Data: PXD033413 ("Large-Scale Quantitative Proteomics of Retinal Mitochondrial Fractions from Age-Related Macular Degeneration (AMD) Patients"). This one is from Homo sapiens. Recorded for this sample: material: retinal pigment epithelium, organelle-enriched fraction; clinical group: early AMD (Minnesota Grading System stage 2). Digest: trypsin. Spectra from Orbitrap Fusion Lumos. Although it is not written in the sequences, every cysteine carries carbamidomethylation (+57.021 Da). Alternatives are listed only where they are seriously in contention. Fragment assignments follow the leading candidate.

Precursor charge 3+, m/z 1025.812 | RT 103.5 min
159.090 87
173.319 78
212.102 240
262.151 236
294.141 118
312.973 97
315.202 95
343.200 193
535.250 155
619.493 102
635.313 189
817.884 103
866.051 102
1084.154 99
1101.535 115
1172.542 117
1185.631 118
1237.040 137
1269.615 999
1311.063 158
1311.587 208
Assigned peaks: y_2 +SR at 262.151; y_5 +ASD at 535.250; y_10 at 1101.535; y_11 +A at 1172.542; y_12 +P at 1269.615; y_12^2 at 635.313; y_22^2 at 1237.040; b_4 at 343.200; b_3-H2O at 212.102; a_4 at 315.202; immonium W at 159.090
Best match: ASALLFSSDEEDQWNIPASQTHLASDSR
Posterior probability: 0.90
Molecular formula: C131H199N37O49
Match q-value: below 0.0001
Measured neutral mass: 3074.414 Da